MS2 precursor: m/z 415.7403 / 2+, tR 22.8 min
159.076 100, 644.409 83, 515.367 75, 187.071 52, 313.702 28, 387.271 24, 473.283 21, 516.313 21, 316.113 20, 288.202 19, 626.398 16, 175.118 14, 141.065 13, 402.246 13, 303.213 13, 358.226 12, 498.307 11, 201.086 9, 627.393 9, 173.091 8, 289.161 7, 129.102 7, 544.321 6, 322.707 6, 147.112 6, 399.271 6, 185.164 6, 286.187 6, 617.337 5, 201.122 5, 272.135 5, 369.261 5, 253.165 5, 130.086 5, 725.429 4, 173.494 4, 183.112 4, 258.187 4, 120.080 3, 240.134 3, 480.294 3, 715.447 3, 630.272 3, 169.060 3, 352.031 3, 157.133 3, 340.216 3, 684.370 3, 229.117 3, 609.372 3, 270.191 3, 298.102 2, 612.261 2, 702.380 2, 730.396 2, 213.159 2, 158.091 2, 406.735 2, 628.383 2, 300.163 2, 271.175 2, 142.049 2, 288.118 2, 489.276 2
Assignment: DAEVLRK
Posterior probability: 0.98
Modified residues: none
Theoretical neutral mass: 829.4658 Da
Precursor error: +0.3 ppm
Bond coverage: 5 of 6
Order not shown by the fragments: V4-L5
Fragment assignments: 159.08 (a2), 644.41 (y5), 515.37 (y4), 187.07 (b2), 313.70 (y5-H2O^2), 316.11 (b3), 626.40 (y5-H2O), 303.21 (y2), 358.23 (y6^2), 498.31 (int. EVLR), 201.09 (int. AE), 173.09 (int. AE-CO), 129.10 (y1-H2O), 322.71 (y5^2), 147.11 (y1), 399.27 (y3-NH3), 185.16 (int. VL-CO), 286.19 (y2-NH3), 201.12 (int. EV-CO), 369.26 (int. VLR), 130.09 (y1-NH3), 258.19 (y4^2), 715.45 (y6), 169.06 (b2-H2O), 684.37 (b6), 229.12 (int. EV), 270.19 (int. LR), 298.10 (b3-H2O), 213.16 (int. VL), 406.74 (parent-H2O^2), 288.12 (a3)
Likely co-fragmented peptide: EKAEGDAAALNR/3 at m/z 415.55, with 175.12 (y1), 289.16 (y2), 402.25 (y3), 473.28 (y4), 544.32 (y5), 630.27 (b6)

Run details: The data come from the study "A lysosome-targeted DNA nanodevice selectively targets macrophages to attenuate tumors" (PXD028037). The biological source of the sample is Mus musculus. Digestion of the proteins employed trypsin. MS instrument: Orbitrap Fusion Lumos | fragmentation: HCD.